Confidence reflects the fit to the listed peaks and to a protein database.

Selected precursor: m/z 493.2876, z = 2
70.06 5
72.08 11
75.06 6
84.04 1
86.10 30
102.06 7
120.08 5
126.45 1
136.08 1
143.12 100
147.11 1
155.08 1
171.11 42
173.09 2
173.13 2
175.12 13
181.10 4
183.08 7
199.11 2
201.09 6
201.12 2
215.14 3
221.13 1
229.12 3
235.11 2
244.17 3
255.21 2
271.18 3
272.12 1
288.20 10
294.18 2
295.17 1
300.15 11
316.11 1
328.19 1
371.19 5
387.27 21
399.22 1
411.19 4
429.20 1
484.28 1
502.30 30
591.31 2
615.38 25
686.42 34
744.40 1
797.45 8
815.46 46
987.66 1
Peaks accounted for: 175.12 -> y1; 288.20 -> y2; 387.27 -> y3; 502.30 -> y4; 615.38 -> y5; 686.42 -> y6; 815.46 -> y7; 171.11 -> b2; 300.15 -> b3; 371.19 -> b4; 484.28 -> b5; 271.18 -> y2-NH3; 797.45 -> y7-H2O; 399.22 -> y7-H2O^2+; 143.12 -> a2; 173.09 -> internal EA-CO; 183.08 -> internal EA-H2O; 201.09 -> internal EA; 201.12 -> internal LD-CO; 229.12 -> internal LD; 328.19 -> internal LDV; 429.20 -> internal EALD; 72.08 -> immonium V; 84.04 -> immonium E-H2O; 86.10 -> immonium L/I; 102.06 -> immonium E
Sequences that fit:
* GIEALDVIR (prob. 99%)
Modifications: none
Chemical formula: C43H76N12O14
Calculated mass: 984.5604 Da
Precursor error: +0.3 ppm
Matched intensity: 89%
Cleavages seen: 7 of 8
Protein match: FAD dependent oxidoreductase domain-containing protein (SMACR_04682, A0A8S8ZVG6)
Protein positions: 291-299
Protein's organism: Sordaria macrospora
Precursor neutral mass: 984.561 Da

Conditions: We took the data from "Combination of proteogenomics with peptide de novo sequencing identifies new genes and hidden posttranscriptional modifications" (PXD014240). Sample from Sordaria macrospora. Sample conditions: strain: R19027 (wild type); genotype: wild type; genome: PRJNA391581; material: mycelium; time: 7 days; medium: BMM liquid medium; method: trypsin digestion, pH 8. The proteins underwent trypsin digestion.